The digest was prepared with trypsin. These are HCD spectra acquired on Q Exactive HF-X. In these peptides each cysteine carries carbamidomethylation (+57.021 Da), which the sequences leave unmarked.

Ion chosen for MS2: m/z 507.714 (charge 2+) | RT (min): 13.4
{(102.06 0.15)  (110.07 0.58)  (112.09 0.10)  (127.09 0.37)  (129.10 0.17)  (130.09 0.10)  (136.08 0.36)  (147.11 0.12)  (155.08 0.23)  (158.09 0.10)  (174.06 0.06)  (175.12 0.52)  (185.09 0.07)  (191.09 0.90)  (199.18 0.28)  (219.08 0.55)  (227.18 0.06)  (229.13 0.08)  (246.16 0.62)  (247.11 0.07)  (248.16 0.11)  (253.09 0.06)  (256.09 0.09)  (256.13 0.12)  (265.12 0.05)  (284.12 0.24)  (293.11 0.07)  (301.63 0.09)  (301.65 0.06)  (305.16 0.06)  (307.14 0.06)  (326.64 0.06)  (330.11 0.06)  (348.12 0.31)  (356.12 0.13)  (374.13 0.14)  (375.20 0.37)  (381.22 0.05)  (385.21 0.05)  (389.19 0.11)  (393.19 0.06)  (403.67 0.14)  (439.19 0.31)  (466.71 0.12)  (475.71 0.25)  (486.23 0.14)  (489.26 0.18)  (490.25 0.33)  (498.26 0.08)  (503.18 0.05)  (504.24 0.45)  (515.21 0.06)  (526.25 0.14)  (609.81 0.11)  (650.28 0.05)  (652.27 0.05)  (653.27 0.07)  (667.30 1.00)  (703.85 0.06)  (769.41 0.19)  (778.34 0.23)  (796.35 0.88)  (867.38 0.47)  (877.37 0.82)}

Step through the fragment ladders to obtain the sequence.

For precursor m/z 507.714 and charge 2+: neutral mass 1013.413 Da.

From a start of water plus a proton (19.018), the y ions read from the C-terminal end:
y1 175.12: +156.10 = R
y2 246.16: +71.04 = A
y3 375.20: +129.04 = E
y4 504.24: +129.04 = E
y5 667.30: +163.06 = Y
y6 796.35: +129.05 = E
y7 867.38: +71.03 = A
Last y ion to MH+: 147.04 = M(+15.99)

Take a proton (1.007) as the start and read the b series from the N-terminus:
b2 219.08: +218.07 = a mass that would fit A + M(+15.99), or M + S
b3 348.12: +129.04 = E

M[Oxidation]AEYEEAR, calculated mass 1013.412 Da, is the peptide that was matched.

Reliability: near certain
Identified fragments: Imm-E (102.06), Imm-R-NH3 (112.09), Imm-Y (136.08), b2-CH4SO (155.08), y1-NH3 (158.09), y1 (175.12), a2 (191.09), b2 (219.08), y2-NH3 (229.13), y2 (246.16), EY-CO internal (265.12), b3-CH4SO (284.12), EY internal (293.11), b3-H2O (330.11), b3 (348.12), y3 (375.20), precursor-CH4SO^2 (475.71), y4-H2O (486.23), y4 (504.24), y5-NH3 (650.28), y5 (667.30), y6-H2O (778.34), y6 (796.35), y7 (867.38)